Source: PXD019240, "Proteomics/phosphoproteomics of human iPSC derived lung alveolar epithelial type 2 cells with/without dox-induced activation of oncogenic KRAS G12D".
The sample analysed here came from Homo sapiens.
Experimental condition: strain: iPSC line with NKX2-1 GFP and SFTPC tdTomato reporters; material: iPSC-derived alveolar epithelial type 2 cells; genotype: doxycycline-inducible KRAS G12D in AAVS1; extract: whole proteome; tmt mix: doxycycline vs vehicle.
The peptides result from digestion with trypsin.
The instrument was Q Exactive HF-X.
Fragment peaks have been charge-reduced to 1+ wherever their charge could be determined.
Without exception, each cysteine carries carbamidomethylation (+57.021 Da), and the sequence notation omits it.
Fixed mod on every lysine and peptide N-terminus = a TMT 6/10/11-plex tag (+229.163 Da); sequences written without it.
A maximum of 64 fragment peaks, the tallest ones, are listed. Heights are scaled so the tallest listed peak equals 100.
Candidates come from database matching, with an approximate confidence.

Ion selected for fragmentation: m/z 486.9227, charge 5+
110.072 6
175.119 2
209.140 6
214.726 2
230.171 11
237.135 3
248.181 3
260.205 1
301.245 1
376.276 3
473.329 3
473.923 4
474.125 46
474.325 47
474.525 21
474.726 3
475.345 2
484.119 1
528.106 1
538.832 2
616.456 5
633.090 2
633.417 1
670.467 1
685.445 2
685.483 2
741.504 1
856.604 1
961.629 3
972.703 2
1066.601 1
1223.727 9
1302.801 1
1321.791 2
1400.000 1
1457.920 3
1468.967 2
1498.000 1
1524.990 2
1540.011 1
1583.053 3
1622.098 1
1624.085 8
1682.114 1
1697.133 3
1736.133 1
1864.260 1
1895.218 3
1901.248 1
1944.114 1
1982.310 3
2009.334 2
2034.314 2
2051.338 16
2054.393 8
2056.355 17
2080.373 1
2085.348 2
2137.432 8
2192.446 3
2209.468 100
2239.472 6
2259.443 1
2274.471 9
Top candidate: M(ox)KAPEKKPLVK - 90%
Chemical formula: C98[13C]20H205N20[15N]5O25S; Calculated mass: 2429.5782 Da; Matched intensity: 36%; Backbone bonds with an ion: 6 of 10; Neutral mass: 2429.577 Da; Residues whose order the peaks leave open: A3-E5, P8-L9
Assigned peaks:
- 376.276: y1
- 475.345: y2
- 685.483: y4
- 1400.000: y6
- 1697.133: y9
- 2054.393: y10
- 670.467: b2-64
- 741.504: b3-64
- 1682.114: b7-64
- 474.125: prec-64^5
- 230.171: intact tag
- 474.325: prec-64^5+i
- 474.525: prec-64^5+2i
- 474.726: prec-64^5+3i